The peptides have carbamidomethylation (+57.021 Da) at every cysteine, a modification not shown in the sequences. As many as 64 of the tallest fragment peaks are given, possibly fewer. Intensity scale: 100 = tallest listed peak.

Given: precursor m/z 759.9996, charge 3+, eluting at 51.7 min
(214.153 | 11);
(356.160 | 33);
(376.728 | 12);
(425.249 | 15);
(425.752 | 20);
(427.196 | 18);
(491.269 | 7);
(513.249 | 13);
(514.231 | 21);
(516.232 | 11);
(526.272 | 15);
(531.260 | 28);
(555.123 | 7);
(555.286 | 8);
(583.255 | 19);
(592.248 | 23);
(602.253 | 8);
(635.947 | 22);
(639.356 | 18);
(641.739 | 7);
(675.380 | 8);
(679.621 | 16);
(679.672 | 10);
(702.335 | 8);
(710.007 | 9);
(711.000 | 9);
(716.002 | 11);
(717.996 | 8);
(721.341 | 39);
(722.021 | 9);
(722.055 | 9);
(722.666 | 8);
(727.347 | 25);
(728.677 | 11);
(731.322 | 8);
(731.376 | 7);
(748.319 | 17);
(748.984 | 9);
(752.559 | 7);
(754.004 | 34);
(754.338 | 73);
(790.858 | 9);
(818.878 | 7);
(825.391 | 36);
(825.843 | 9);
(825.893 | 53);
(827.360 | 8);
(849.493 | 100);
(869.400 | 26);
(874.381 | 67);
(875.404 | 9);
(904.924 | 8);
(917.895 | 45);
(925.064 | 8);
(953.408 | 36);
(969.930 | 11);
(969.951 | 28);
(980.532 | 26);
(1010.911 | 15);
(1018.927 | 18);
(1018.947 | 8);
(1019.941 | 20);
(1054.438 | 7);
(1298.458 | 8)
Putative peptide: QLMASPS[Phospho]QDMEMPLINQHK 0.98
Calculated monoisotopic mass: 2276.9993 Da; Intensity explained: 61%; Bond coverage: 11 of 18; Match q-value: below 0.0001; Protein match: Tyrosine-protein kinase transmembrane receptor ROR2 (ROR2, Q01974); Species: Homo sapiens
Annotation: 849.49 = y7, 754.34 = precursor-NH3+++, 874.38 = y14++, 917.90 = y15++, 825.39 = b8-H3PO4, 953.41 = y16++, 754.00 = precursor-H2O+++, 356.16 = b3-NH3, 531.26 = b5, 969.95 = y17-H3PO4++, 980.53 = y8, 727.35 = precursor-H3PO4+++, 635.95 = y16+++, 514.23 = b5-NH3, 1018.93 = y17++, 639.36 = y5, 427.20 = b4-NH3, 679.62 = y17+++, 425.25 = y7++, 526.27 = y4, 513.25 = b5-H2O, 376.73 = y6++, 214.15 = a2, 825.84 = y13++, 555.29 = y9++, 1298.46 = b11

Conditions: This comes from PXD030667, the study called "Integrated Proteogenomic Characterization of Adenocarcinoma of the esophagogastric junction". The specimen is from Homo sapiens. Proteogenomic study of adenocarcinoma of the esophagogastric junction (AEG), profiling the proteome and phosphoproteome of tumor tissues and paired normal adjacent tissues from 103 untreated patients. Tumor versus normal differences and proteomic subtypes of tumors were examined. The enzyme used for digestion was trypsin. Source instrument: autoflex.